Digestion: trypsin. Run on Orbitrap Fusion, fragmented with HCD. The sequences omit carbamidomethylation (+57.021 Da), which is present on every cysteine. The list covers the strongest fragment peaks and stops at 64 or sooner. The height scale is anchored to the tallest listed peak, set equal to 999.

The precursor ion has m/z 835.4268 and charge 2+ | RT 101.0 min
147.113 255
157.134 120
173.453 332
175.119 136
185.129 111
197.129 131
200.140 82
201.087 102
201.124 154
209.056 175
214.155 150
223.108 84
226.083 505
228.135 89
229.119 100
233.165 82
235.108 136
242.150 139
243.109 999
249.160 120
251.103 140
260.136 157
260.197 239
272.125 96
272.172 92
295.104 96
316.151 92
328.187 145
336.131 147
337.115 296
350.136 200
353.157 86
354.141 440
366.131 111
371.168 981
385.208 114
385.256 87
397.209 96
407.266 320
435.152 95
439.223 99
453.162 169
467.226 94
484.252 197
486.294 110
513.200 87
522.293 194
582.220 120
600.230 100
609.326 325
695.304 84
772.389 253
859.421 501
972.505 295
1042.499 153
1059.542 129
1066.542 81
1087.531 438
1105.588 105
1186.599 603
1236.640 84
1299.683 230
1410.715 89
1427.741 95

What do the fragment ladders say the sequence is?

The uncharged mass of the precursor at m/z 835.4268 (2+) is 1668.839 Da.

y ions: C-terminus first, starting mass water plus a proton (19.018):
y1 147.113: +128.095 = K
y2 260.197: +113.084 = L/I
y3 407.266: +147.069 = F
y4 522.293: +115.027 = D
y5 609.326: +87.033 = S
y6 772.389: +163.063 = Y
y7 859.421: +87.032 = S
y8 972.505: +113.084 = L/I
y9 1087.531: +115.026 = D
y10 1186.599: +99.068 = V
y11 1299.683: +113.084 = L/I
y12 1427.741: +128.058 = Q
Gap from the last y ion to MH+: 242.11 = a mass that would fit N + Q

b ladder, read from the N-terminal end, beginning with a proton (1.007):
b2 243.109: +242.102 = a mass that would fit N + Q
b3 371.168: +128.059 = Q
b4 484.252: +113.084 = L/I

What the steps support is <gap 242.102>QLVDLSYSDFLK; they leave the rest open. Any L could be I.

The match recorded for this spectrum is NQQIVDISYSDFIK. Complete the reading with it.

The gap of 242.102 is NQ, calculated 242.102.
Its calculated mass is 1668.836 Da, and the precursor gives 1668.839.

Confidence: 0.99
Labelled peaks: 147.113 = y1 | 260.197 = y2 | 407.266 = y3 | 522.293 = y4 | 609.326 = y5 | 772.389 = y6 | 859.421 = y7 | 972.505 = y8 | 1087.531 = y9 | 1186.599 = y10 | 1299.683 = y11 | 1427.741 = y12 | 243.109 = b2 | 371.168 = b3 | 484.252 = b4 | 1410.715 = y12-NH3 | 226.083 = b2-NH3 | 353.157 = b3-H2O | 354.141 = b3-NH3 | 467.226 = b4-NH3 | 201.124 = int. IS | 214.155 = int. QI-CO | 223.108 = int. SY-CO | 229.119 = int. DI | 242.150 = int. QI | 251.103 = int. SY | 316.151 = int. DIS | 328.187 = int. IVD | 350.136 = int. SDF | 366.131 = int. YSD | 453.162 = int. SYSD | 513.200 = int. YSDF